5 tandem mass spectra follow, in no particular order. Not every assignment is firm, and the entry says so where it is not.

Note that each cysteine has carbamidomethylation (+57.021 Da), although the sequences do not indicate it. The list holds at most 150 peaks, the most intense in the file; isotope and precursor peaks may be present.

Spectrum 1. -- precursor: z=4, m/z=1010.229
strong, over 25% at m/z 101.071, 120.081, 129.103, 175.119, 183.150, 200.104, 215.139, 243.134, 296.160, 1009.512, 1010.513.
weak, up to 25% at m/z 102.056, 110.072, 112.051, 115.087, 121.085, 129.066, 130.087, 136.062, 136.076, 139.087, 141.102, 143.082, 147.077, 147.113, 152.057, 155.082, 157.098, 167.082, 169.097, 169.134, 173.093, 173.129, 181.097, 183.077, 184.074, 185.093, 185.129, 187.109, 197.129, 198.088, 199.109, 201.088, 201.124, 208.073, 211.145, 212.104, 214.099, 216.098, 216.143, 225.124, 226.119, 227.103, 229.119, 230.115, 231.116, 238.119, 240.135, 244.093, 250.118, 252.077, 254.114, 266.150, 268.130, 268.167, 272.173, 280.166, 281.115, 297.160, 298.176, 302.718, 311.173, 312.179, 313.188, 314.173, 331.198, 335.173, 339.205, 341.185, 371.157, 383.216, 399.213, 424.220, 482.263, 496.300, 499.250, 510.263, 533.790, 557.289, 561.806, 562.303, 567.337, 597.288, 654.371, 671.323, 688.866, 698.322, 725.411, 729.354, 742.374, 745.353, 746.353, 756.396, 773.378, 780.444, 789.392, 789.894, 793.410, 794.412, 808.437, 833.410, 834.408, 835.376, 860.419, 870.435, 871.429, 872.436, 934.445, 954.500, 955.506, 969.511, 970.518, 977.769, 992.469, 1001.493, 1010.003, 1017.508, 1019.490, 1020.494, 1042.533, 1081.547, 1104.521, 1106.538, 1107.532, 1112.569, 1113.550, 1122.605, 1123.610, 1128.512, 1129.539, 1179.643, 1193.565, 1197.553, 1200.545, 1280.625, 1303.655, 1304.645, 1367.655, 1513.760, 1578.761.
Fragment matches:
y1+	175.119
y2+	312.179
y3+	383.216
y4+	496.300
y5+	567.337
y6+	654.371
y7+	725.411
y8+	872.436
y9++	510.263
y10+	1106.538
y11+	1193.565
y11++	597.288
y12+	1280.625
y13+	1367.655
y15++	789.392
b2+	243.134
b3+	314.173
b11+	1112.569
b15++	773.378
y9-CH4SO+	955.506
y9-H2O+	1001.493
y21-NH3++	1104.521
b2-H2O+	225.124
b3-H2O+	296.160
b4-H2O+	424.220
a1+	102.056
a2+	215.139
int(ASA-H2O)	212.104
int(ASA)	230.115
int(SPI-H2O)	280.166
int(SPI)	298.176
int(IAQ)	313.188
int(PTGD)	371.157
int(PTGDK)	499.250
immonium Q	101.071
immonium H	110.072
immonium F	120.081
immonium F isotope	121.085
a2+ isotope	216.143
b3-H2O+ isotope	297.160
y15++ isotope	789.894
y10+ isotope	1107.532
Candidate: EIAQPTGDKTAAQFSVS[Phospho]PSTFQSPISSSSFM[Oxidation]ASALAHR selected as M+2
Estimated probability: 25%
Lower-ranked matches: EIAQPTGDKT[Phospho]AAQFSVSPSTFQSPISSSSFM[Oxidation]ASALAHR selected as M+2, probability 20%; EIAQPT[Phospho]GDKTAAQFSVSPSTFQSPISSSSFM[Oxidation]ASALAHR selected as M+2, probability 15%; EIAQPTGDKTAAQFSVSPSTFQS[Phospho]PISSSSFM[Oxidation]ASALAHR selected as M+2, probability 10%
These differ only in where the modification sits.

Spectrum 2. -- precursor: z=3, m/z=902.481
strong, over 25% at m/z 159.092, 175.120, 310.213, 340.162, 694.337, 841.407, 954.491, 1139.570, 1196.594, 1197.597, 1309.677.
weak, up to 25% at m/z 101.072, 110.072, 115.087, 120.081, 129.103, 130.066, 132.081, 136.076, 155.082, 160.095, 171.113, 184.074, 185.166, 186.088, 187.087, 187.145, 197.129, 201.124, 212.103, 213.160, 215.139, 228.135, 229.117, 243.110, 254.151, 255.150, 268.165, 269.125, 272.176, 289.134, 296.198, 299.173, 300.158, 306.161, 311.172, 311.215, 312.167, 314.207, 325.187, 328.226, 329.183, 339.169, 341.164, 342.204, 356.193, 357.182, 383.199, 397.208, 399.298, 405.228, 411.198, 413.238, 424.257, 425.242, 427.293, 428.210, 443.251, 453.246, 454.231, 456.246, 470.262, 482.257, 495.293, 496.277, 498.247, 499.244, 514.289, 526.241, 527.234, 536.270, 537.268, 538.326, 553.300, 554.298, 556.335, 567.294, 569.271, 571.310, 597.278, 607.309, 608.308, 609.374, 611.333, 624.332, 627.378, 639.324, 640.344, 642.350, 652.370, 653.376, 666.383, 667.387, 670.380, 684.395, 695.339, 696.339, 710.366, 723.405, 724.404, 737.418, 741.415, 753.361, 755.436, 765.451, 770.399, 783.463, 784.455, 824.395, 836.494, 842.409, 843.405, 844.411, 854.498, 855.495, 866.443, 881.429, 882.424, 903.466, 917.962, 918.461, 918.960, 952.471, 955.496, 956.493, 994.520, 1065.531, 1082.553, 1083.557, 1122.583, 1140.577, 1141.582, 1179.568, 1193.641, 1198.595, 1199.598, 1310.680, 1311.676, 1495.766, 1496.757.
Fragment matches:
y1+	175.120
y2+	306.161
y3+	405.228
y4+	536.270
y5+	607.309
y6+	694.337
y7+	841.407
y8+	954.491
y9+	1082.553
y10+	1139.570
y11+	1196.594
y12+	1309.677
y13+	1495.766
b2+	215.139
b3+	328.226
b4+	427.293
b5+	556.335
b6+	627.378
b7+	684.395
b8+	783.463
b9+	854.498
y2-NH3+	289.134
y9-NH3+	1065.531
y11-NH3+	1179.568
y19-H2O++	952.471
b2-H2O+	197.129
b3-H2O+	310.213
b5-H2O+	538.326
b7-H2O+	666.383
b8-H2O+	765.451
b9-H2O+	836.494
a2+	187.145
a4+	399.298
int(VA)	171.113
int(IV-CO)	185.166
int(GQ)	186.088
int(VE-CO)	201.124
int(IV)	213.160
int(AGV)	228.135
int(VE)	229.117
int(GGQ)	243.110
int(TIV-H2O)	296.198
int(GQL)	299.173
int(VEA)	300.158
int(TIV)	314.207
int(IVE)	342.204
int(LGGQ)	356.193
int(IVEA)	413.238
int(TIVE)	443.251
immonium Q	101.072
immonium F	120.081
immonium W	159.092
immonium W isotope	160.095
b3-H2O+ isotope	311.215
y5+ isotope	608.308
b7-H2O+ isotope	667.387
y6+ isotope	695.339
y6+ 2nd isotope	696.339
y7+ isotope	842.409
y7+ 2nd isotope	843.405
y7+ 3rd isotope	844.411
b9+ isotope	855.495
y8+ isotope	955.496
y8+ 2nd isotope	956.493
y9+ isotope	1083.557
y10+ isotope	1140.577
y10+ 2nd isotope	1141.582
y11+ isotope	1197.597
y11+ 2nd isotope	1198.595
y11+ 3rd isotope	1199.598
y12+ isotope	1310.680
y12+ 2nd isotope	1311.676
y13+ isotope	1496.757
Candidate: ITIVEAGVAP[Oxidation]GGGAWLGGQLFSAMVMR selected as M+1
Estimated probability: 60%
Lower-ranked matches: ITIVEAGVAPGGGAW[Oxidation]LGGQLFSAMVMR selected as M+1, probability 30%
These differ only in where the modification sits.
Protein match: Thiamine thiazole synthase (NCU06110, Q1K6I4)

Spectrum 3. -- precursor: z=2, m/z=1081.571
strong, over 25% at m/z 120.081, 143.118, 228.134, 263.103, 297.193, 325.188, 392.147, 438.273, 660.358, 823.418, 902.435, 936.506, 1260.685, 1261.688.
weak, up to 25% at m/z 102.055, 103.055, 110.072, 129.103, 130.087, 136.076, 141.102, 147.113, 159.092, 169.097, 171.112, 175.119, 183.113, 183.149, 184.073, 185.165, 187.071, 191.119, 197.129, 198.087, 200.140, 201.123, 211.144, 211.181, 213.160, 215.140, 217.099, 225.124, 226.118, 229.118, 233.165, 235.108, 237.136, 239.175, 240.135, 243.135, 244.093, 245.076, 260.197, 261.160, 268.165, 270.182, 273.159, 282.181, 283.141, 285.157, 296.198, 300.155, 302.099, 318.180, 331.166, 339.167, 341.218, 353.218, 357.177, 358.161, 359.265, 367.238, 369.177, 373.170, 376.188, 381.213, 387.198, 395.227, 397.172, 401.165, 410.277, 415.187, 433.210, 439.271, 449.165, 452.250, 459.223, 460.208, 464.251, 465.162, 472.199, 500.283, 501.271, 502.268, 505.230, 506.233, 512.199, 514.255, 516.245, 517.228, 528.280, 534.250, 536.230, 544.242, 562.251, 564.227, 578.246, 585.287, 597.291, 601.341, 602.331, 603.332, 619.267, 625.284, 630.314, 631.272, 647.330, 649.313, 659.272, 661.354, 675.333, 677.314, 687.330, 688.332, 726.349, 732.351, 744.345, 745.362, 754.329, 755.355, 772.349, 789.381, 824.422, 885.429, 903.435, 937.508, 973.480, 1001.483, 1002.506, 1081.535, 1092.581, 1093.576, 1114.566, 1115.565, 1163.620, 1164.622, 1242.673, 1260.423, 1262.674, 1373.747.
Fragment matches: no ion series assigned
Candidate: unassigned

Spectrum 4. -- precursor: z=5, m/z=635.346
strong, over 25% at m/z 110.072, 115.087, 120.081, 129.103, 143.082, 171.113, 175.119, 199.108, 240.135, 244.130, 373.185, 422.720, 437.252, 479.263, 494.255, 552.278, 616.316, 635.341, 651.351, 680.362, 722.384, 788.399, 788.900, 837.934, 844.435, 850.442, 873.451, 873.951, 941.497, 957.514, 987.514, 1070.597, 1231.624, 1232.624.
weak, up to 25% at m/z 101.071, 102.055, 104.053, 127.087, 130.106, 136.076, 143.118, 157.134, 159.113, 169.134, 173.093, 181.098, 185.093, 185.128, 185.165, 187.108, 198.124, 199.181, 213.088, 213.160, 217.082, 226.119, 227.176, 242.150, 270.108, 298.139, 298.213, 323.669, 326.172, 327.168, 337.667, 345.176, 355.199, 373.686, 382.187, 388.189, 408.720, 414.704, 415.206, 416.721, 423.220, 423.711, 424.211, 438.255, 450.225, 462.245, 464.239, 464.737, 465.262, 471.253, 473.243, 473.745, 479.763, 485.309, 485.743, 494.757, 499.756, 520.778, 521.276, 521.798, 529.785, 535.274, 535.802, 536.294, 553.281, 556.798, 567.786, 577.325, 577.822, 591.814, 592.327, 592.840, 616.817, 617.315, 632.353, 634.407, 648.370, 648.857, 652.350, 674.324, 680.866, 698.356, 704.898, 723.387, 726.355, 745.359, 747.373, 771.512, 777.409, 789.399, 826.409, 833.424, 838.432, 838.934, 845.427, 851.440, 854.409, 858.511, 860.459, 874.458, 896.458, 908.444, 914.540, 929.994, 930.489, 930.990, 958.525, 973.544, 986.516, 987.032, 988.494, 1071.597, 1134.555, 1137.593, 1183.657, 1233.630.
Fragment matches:
y1+	175.119
y3+	437.252
y4+	552.278
y5+	651.351
y6+	722.384
y7+	850.442
y8++	494.255
y9++	567.786
y10+	1231.624
y10++	616.316
y11++	680.362
y13++	788.399
y14++	837.934
y15++	873.451
y16++	929.994
b2+	143.082
b3+	244.130
b11+	988.494
y7-NH3+	833.424
y7-H2O++	416.721
b3-H2O+	226.119
b10-H2O++	450.225
b11-H2O++	485.743
b12-H2O++	535.274
b13-H2O++	591.814
b15-H2O++	704.898
a2+	115.087
int(GL-CO)	143.118
int(LA-CO)	157.134
int(VS-CO)	159.113
int(GL)	171.113
int(AT)	173.093
int(TP-H2O)	181.098
int(PD-CO)	185.093
int(LA)	185.128
int(VI-CO)	185.165
int(VS)	187.108
int(TP)	199.108
int(IL-CO)	199.181
int(PD)	213.088
int(VI)	213.160
int(SE)	217.082
int(IL)	227.176
int(PDG)	270.108
int(LLA)	298.213
int(SEK-H2O)	327.168
int(SEK)	345.176
int(EKP)	355.199
int(PFH)	382.187
immonium Q	101.071
immonium E	102.055
immonium H	110.072
immonium F	120.081
immonium Y	136.076
y3+ isotope	438.255
y8++ isotope	494.757
y4+ isotope	553.281
y10++ isotope	616.817
y10++ 2nd isotope	617.315
y5+ isotope	652.350
y11++ isotope	680.866
y6+ isotope	723.387
y13++ isotope	788.900
y13++ 2nd isotope	789.399
y14++ isotope	838.432
y14++ 2nd isotope	838.934
y7+ isotope	851.440
y15++ isotope	873.951
y15++ 2nd isotope	874.458
y16++ isotope	930.489
y16++ 2nd isotope	930.990
y10+ isotope	1232.624
y10+ 2nd isotope	1233.630
Candidate: AATPDGLGPHAVILLAVSEKPFHQAVDYVR selected as M+1
Estimated probability: 99%
Bonds covered: 17 of 29; Protein match: Alcohol dehydrogenase 1 (adh-1, Q9P6C8)

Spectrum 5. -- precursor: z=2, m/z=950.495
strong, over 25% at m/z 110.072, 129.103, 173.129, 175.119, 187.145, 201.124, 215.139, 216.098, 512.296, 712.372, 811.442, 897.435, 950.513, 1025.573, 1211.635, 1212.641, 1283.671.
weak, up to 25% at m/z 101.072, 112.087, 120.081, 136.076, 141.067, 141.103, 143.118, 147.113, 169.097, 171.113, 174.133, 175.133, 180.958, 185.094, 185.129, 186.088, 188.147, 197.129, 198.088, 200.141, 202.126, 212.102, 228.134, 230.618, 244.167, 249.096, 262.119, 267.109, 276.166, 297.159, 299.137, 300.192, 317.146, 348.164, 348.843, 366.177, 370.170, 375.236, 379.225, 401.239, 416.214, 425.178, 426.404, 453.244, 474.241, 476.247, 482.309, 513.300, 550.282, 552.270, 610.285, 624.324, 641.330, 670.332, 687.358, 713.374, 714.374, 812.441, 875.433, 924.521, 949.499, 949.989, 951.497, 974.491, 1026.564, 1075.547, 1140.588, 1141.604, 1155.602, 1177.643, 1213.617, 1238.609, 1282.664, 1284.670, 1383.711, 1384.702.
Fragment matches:
y1+	175.119
y2+	276.166
y3+	375.236
y4+	512.296
y5+	641.330
y6+	712.372
y7+	811.442
y8+	924.521
y9+	1025.573
y11+	1211.635
y12+	1282.664
y13+	1383.711
b2+	201.124
b3+	300.192
b4+	401.239
b7-H2O+	670.332
a2+	173.129
p++	949.989
int(VA-CO)	143.118
int(VA)	171.113
int(TI-CO)	187.145
int(TI-H2O)	197.129
int(TI)	215.139
int(EH-H2O)	249.096
int(EH)	267.109
int(EHV-H2O)	348.164
int(EHV)	366.177
immonium H	110.072
immonium R-NH3	112.087
a2+ isotope	174.133
int(TI-CO) isotope	188.147
b2+ isotope	202.126
y4+ isotope	513.300
y6+ isotope	713.374
y6+ 2nd isotope	714.374
y7+ isotope	812.441
y11+ isotope	1212.641
y12+ isotope	1283.671
y12+ 2nd isotope	1284.670
Candidate: SLVTN[Deamidated]TAGETIVAEHVTR selected as M+1
Estimated probability: 70%
Lower-ranked matches: SLVTNTAGETIVAEHVTR selected as M+2, probability 20%
A deamidated peptide is hard to tell from a heavier isotope of the unmodified one.
Protein match: Altered inheritance of mitochondria protein 21 (NCU04757, Q7S696)

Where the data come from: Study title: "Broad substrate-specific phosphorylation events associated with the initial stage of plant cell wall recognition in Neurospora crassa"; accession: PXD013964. The analysed material came from Neurospora crassa. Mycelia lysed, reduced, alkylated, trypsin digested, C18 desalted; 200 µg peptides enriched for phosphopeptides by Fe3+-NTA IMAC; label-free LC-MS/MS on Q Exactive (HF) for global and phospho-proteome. The digesting enzyme was trypsin.